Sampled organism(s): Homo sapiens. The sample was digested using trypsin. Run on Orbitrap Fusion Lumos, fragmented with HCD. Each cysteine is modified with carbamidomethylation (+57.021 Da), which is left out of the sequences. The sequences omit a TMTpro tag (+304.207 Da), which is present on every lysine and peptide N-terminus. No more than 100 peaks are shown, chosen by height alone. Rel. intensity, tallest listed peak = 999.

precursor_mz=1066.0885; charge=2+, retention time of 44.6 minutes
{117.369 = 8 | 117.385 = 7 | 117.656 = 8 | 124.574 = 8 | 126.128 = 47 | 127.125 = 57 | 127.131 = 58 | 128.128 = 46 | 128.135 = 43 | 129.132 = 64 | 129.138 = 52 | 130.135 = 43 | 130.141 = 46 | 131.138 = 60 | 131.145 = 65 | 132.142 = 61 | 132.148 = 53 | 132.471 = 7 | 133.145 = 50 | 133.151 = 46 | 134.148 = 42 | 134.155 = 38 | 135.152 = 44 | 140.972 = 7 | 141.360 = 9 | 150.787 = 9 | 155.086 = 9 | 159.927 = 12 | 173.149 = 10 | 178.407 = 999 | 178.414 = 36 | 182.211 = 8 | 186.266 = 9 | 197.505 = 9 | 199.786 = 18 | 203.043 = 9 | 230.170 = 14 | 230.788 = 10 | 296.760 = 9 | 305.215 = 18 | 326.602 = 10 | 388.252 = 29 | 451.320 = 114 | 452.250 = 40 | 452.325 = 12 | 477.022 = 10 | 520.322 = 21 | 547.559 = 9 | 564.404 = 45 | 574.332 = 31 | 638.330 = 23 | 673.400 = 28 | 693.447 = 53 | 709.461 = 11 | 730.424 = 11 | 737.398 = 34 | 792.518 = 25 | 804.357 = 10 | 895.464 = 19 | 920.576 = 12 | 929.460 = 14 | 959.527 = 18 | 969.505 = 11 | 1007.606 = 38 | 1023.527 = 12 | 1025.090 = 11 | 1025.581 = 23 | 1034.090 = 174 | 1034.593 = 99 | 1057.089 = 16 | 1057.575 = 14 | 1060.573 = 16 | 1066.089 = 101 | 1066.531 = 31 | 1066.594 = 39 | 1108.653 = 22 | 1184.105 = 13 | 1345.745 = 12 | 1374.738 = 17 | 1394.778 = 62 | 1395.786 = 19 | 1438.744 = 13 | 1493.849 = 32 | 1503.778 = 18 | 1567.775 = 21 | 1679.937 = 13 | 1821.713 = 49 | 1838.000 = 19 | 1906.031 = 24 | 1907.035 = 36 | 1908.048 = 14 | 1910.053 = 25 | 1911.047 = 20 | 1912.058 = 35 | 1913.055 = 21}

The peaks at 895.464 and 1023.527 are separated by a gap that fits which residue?
Observed difference: 128.063. Matching residue: glutamine (Q). Residue mass: 128.059.

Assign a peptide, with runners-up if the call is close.
1) M[Oxidation]WVGTQTSQVEIK | very strong, 99%

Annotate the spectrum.
126.128 [reporter] | 127.125 [reporter] | 127.131 [reporter] | 128.128 [reporter] | 128.135 [reporter] | 129.132 [reporter] | 129.138 [reporter] | 130.135 [reporter] | 130.141 [reporter] | 131.138 [reporter] | 131.145 [reporter] | 132.142 [reporter] | 132.148 [reporter] | 133.145 [reporter] | 133.151 [reporter] | 134.148 [reporter] | 134.155 [reporter] | 135.152 [reporter] | 305.215 [whole tag] | 451.320 [y1+] | 452.250 [b1+] | 452.325 [y1+ isotope] | 564.404 [y2+] | 574.332 [b2-CH4SO+] | 638.330 [b2+] | 673.400 [b3-CH4SO+] | 693.447 [y3+] | 730.424 [b4-CH4SO+] | 737.398 [b3+] | 792.518 [y4+] | 895.464 [b5+] | 920.576 [y5+] | 959.527 [b6-CH4SO+] | 1007.606 [y6+] | 1023.527 [b6+] | 1034.090 [prec-CH4SO++] | 1034.593 [prec-CH4SO++ isotope] | 1057.089 [prec-H2O++] | 1057.575 [prec-NH3++] | 1060.573 [b7-CH4SO+] | 1066.089 [prec++] | 1066.594 [prec++ isotope] | 1108.653 [y7+] | 1374.738 [b10-CH4SO+] | 1394.778 [y10+] | 1395.786 [y10+ isotope] | 1438.744 [b10+] | 1493.849 [y11+] | 1503.778 [b11-CH4SO+] | 1567.775 [b11+] | 1679.937 [y12+]

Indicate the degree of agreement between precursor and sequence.
m/z calculated: 1066.0893. Resulting error: -0.7 ppm.